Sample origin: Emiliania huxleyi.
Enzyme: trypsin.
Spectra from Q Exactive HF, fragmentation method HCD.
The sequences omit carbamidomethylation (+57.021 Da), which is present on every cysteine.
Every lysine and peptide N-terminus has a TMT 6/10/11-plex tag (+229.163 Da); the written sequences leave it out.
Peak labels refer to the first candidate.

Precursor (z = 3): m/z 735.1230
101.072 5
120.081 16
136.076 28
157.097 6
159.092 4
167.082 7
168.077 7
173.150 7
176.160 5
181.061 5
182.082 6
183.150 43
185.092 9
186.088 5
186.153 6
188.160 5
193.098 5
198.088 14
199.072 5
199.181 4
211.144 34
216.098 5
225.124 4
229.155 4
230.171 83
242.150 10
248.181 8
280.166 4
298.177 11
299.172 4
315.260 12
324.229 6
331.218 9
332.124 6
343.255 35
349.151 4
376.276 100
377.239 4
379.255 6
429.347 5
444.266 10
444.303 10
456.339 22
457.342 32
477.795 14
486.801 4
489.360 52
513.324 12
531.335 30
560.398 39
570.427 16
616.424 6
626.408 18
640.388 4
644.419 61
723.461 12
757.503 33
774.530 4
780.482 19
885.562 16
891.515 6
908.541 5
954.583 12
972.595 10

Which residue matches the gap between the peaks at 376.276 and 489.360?
gap=113.084; residue=leucine or isoleucine (L/I); residue mass=113.084

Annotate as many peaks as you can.
376.276 y1+ | 489.360 y2+ | 560.398 y3+ | 723.461 y4+ | 780.482 y5+ | 908.541 y6+ | 331.218 b1+ | 444.303 b2+ | 531.335 b3+ | 644.419 b4+ | 757.503 b5+ | 885.562 b6+ | 972.595 b7+ | 891.515 y6-NH3+ | 513.324 b3-H2O+ | 626.408 b4-H2O+ | 954.583 b7-H2O+ | 616.424 a4+ | 157.097 internal SP-CO | 167.082 internal SP-H2O | 183.150 internal PL-CO | 185.092 internal SP | 186.088 internal QG | 198.088 internal QS-H2O | 211.144 internal PL | 216.098 internal QS | 242.150 internal LQ | 280.166 internal SPL-H2O | 298.177 internal SPL | 299.172 internal LQG | 324.229 internal PLL | 349.151 internal QGY | 101.072 immonium Q | 136.076 immonium Y | 230.171 whole tag

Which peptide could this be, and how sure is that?
1) TLSLLQSPLLQGYALK - 0.99

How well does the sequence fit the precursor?
Error +3.6 ppm vs. calculated m/z 735.1204.

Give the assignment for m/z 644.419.
The annotation at m/z 644.419 is b4+, which stands for the first 4 residues (TLSL), charge 1+.

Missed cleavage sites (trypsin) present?
Missed cleavages: none.

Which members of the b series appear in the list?
b1, b2, b3, b4, b5, b6 and b7.